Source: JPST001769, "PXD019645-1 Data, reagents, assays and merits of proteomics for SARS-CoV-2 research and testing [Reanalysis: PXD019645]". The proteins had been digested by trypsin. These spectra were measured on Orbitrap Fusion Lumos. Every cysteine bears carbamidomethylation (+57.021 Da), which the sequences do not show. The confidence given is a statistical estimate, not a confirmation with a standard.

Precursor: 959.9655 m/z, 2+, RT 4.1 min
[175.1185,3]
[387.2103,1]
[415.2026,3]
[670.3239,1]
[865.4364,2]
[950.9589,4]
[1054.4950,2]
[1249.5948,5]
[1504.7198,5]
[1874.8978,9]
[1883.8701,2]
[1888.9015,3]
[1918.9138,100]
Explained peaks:
y1	175.12
y9	865.44
y13	1249.59
y16	1504.72
b4	415.20
b7	670.32
b11	1054.50
a4	387.21
precursor-H2O++	950.96
precursor	1918.91
Proposed peptide: GNSRPGTPSAEGGSTSSTLR - 0.60
Neutral mass: 1917.916 Da